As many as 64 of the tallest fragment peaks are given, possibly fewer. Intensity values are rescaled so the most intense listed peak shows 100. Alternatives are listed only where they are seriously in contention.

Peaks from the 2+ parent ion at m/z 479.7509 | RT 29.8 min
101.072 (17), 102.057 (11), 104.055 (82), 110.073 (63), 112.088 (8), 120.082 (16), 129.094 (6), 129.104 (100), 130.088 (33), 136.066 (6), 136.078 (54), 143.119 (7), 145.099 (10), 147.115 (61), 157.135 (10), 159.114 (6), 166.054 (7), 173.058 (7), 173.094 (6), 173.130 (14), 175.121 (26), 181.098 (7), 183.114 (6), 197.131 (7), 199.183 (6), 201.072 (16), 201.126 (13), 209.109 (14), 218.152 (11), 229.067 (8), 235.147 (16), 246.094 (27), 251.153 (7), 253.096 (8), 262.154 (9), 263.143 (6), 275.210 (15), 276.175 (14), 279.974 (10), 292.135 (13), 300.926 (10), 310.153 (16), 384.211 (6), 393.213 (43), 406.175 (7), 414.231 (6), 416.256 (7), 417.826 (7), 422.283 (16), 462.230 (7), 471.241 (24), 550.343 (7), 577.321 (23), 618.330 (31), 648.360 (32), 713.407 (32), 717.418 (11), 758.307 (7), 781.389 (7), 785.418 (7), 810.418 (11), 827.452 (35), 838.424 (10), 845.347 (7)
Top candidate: MNYQFKK [0.99]
Chemical formula: C44H67N11O11S
Calculated mass: 957.4742 Da
Explained intensity: 49%
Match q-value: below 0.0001
Neutral mass: 957.487 Da
Residues the ladder does not order: none
Assigned peaks:
101.072 17 imm Q
102.057 11 none
104.055 82 imm M
110.073 63 none
112.088 8 none
120.082 16 imm F
129.094 6 none
129.104 100 y1-H2O
130.088 33 y1-NH3
136.066 6 none
136.078 54 imm Y
143.119 7 none
145.099 10 none
147.115 61 y1
157.135 10 none
159.114 6 none
166.054 7 none
173.058 7 none
173.094 6 none
173.130 14 none
175.121 26 none
181.098 7 none
183.114 6 none
197.131 7 none
199.183 6 none
201.072 16 none
201.126 13 none
209.109 14 none
218.152 11 none
229.067 8 b2-NH3
235.147 16 none
246.094 27 b2
251.153 7 none
253.096 8 none
262.154 9 none
263.143 6 none
275.210 15 y2
276.175 14 none
279.974 10 none
292.135 13 none
300.926 10 none
310.153 16 none
384.211 6 none
393.213 43 none
406.175 7 NYQ internal
414.231 6 y6(2+)
416.256 7 none
417.826 7 none
422.283 16 y3
462.230 7 none
471.241 24 prec-NH3(2+)
550.343 7 y4
577.321 23 none
618.330 31 none
648.360 32 none
713.407 32 y5
717.418 11 none
758.307 7 none
781.389 7 none
785.418 7 none
810.418 11 y6-NH3
827.452 35 y6
838.424 10 none
845.347 7 none

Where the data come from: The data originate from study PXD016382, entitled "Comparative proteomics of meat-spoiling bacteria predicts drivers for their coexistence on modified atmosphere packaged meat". Conditions of this sample: material: bacterial cells; medium: meat simulation medium; time: exponential growth phase. The digesting enzyme was trypsin. The fragmentation method was HCD, and the measurements were made on Q Exactive HF-X.